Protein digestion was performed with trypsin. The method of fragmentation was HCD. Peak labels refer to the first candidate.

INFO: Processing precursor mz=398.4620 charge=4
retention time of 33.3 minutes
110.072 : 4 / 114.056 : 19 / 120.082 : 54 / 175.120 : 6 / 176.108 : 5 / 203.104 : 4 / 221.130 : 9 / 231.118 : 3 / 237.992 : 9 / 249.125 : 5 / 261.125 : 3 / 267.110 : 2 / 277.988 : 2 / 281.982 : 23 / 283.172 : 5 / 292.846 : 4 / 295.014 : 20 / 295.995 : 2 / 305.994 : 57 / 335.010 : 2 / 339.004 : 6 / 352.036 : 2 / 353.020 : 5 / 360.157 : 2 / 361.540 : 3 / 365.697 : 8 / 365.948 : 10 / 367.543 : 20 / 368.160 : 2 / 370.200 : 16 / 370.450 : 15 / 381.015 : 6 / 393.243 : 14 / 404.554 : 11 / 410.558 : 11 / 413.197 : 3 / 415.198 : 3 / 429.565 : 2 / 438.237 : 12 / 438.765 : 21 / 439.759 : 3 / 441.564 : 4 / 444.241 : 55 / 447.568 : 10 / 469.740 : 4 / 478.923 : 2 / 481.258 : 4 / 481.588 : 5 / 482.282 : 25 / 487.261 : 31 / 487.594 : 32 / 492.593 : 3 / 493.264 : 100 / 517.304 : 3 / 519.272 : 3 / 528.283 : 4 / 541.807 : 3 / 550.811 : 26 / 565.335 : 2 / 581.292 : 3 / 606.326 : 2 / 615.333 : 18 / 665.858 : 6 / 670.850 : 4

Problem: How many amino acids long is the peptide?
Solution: 13 residues.

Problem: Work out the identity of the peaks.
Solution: y12 3+ 493.264; y11 3+ 444.241; imm(F) 120.082; y9 2+ 550.811; y8 2+ 482.282; y7 2+ 438.765; y9 3+ 367.543; b1 114.056; y10 2+ 615.333; y12 4+ 370.200; y12 4+ iso1 370.450; y10 3+ 410.558; internal FT-CO 221.130; y11 2+ 665.858; y1 175.120; internal FT 249.125; y4 2+ 283.172; imm(H) 110.072; y7 3+ 292.846; y9-H2O 2+ 541.807; b2 261.125; y10-H2O 2+ 606.326; internal EH 267.110; y4 565.335; internal TEH 368.160

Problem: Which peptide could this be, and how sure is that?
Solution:
1. [+42.0106]-AFTEHSPLTPHRR (very strong, 99%)